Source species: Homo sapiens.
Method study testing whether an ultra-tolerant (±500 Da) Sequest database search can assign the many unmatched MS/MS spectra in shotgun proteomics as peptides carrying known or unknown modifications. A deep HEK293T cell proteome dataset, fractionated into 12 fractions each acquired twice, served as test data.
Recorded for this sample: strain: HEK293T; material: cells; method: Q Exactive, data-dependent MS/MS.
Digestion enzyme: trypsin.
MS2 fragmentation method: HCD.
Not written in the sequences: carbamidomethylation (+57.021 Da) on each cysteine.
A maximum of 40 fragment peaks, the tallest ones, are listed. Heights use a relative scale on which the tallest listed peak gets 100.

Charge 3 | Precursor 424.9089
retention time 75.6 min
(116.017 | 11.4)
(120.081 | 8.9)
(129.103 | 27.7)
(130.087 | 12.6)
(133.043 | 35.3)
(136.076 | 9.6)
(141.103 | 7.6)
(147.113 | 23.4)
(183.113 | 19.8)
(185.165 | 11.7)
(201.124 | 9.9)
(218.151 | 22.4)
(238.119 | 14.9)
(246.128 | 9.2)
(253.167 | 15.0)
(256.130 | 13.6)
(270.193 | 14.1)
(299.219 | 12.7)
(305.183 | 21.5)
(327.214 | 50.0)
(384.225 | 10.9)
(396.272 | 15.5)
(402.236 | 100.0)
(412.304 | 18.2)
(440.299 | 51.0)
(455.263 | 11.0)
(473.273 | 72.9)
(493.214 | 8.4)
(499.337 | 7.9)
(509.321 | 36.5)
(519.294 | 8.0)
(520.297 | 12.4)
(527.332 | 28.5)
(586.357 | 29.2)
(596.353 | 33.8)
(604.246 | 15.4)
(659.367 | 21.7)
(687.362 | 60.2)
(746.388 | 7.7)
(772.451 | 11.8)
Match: RAVLSCIAPSAK 99%
Calculated monoisotopic mass: 1271.7020 Da
Error: +2.3 ppm
Protein match: Condensin complex subunit 3 (NCAPG, Q9BPX3)
Residues: 197-208
Species: Homo sapiens
Neutral mass: 1271.705 Da
Peak labels:
m/z 129.103: y1-H2O
m/z 130.087: y1-NH3
m/z 133.043: imm(C(cam))
m/z 147.113: y1
m/z 201.124: y2-NH3
m/z 218.151: y2
m/z 238.119: int(APS-H2O)
m/z 256.130: int(APS)
m/z 299.219: a3
m/z 305.183: y3
m/z 327.214: b3
m/z 384.225: y4-H2O
m/z 402.236: y4
m/z 412.304: a4
m/z 440.299: b4
m/z 455.263: y5-H2O
m/z 473.273: y5
m/z 499.337: a5
m/z 509.321: b5-H2O
m/z 527.332: b5
m/z 586.357: y6
m/z 659.367: a6
m/z 687.362: b6
m/z 746.388: y7